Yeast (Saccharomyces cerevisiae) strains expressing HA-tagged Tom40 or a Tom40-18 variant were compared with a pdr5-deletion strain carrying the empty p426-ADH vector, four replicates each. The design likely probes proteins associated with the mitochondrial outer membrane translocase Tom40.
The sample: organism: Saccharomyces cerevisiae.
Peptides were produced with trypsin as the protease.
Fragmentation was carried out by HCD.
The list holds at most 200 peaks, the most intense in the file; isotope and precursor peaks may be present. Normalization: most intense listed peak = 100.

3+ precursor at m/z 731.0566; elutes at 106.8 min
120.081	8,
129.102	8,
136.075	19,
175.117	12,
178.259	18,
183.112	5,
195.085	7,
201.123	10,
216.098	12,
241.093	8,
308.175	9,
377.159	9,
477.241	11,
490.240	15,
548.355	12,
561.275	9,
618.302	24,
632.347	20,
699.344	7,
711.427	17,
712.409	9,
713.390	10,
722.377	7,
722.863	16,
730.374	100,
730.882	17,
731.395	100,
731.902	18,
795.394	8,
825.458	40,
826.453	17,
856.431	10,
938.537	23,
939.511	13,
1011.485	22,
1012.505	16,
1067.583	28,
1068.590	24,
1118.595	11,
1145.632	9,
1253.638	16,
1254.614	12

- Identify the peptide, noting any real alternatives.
  1. GHLPNIYTDIEINYFLLR, 99%

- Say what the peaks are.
  - 120.081: imm. F
- 136.075: imm. Y
- 175.117: y1
- 195.085: b2
- 308.175: b3
- 548.355: y4
- 618.302: b11-H2O++
- 632.347: b6
- 711.427: y5
- 825.458: y6
- 938.537: y7
- 1011.485: b9
- 1067.583: y8
- 1068.590: y8 isotope
- 1253.638: b11

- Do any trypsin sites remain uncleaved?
  No missed cleavages.

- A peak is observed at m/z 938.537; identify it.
  The ion observed at m/z 938.537 is y7. It represents the last 7 residues (INYFLLR), charge 1+.

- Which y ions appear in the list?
  y1, y4, y5, y6, y7 and y8.